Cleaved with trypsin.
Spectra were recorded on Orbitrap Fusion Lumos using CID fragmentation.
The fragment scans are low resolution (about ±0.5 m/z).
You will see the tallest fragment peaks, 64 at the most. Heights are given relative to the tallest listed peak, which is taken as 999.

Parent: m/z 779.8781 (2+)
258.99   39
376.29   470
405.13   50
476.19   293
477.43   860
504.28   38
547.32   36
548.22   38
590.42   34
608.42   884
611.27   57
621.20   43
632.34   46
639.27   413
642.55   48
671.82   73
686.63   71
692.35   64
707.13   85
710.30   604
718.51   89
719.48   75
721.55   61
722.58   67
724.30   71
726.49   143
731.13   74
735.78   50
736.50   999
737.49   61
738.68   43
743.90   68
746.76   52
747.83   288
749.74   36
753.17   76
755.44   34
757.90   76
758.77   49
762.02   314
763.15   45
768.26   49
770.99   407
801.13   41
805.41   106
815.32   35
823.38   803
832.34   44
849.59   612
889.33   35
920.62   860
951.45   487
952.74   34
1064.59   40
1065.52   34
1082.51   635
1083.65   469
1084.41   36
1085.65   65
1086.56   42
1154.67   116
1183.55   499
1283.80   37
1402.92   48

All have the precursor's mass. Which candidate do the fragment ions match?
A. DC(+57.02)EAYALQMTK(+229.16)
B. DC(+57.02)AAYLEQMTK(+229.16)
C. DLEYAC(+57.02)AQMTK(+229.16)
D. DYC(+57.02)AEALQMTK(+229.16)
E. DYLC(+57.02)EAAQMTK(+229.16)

A: DC(+57.02)EAYALQMTK(+229.16). b and y ions with a match: 18 for A, 11 for B, 9 for C, 13 for D and 10 for E.

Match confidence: 99%
Fragment annotation: 376.29 -> y(1) | 405.13 -> b(3) | 476.19 -> b(4) | 477.43 -> y(2) | 590.42 -> y(3)-18 | 608.42 -> y(3) | 611.27 -> a(5) | 621.20 -> b(5)-18 | 639.27 -> b(5) | 642.55 -> y(9)^2 | 692.35 -> b(6)-18 | 710.30 -> b(6) | 718.51 -> y(4)-18 | 722.58 -> y(10)^2 | 736.50 -> y(4) | 737.49 -> y(4)+i | 770.99 -> prec-18^2 | 805.41 -> b(7)-18 | 823.38 -> b(7) | 849.59 -> y(5) | 920.62 -> y(6) | 951.45 -> b(8) | 1064.59 -> b(9)-18 | 1082.51 -> b(9) | 1083.65 -> y(7) | 1154.67 -> y(8) | 1183.55 -> b(10) | 1283.80 -> y(9)